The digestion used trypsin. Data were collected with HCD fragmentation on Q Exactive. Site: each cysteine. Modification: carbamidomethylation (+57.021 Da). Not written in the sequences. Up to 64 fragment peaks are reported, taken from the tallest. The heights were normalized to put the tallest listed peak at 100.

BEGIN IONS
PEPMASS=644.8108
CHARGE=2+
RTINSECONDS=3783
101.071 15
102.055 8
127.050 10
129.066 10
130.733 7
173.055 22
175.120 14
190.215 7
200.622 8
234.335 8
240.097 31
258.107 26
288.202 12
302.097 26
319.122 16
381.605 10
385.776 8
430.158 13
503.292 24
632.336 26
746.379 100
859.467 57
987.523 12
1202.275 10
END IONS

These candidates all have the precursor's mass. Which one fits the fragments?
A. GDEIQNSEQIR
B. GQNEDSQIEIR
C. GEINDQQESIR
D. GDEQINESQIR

Candidate D. The b and y ions that match come to 7 for A, 2 for B, 3 for C and 10 for D.

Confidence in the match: confident
Fragment assignments:
| m/z | ion |
|---|---|
| 746.379 | y6 |
| 859.467 | y7 |
| 240.097 | int(EQ-H2O) |
| 632.336 | y5 |
| 258.107 | int(EQ) |
| 302.097 | b3 |
| 503.292 | y4 |
| 173.055 | b2 |
| 101.071 | immonium Q |
| 175.120 | y1 |
| 430.158 | b4 |
| 288.202 | y2 |
| 987.523 | y8 |
| 102.055 | immonium E |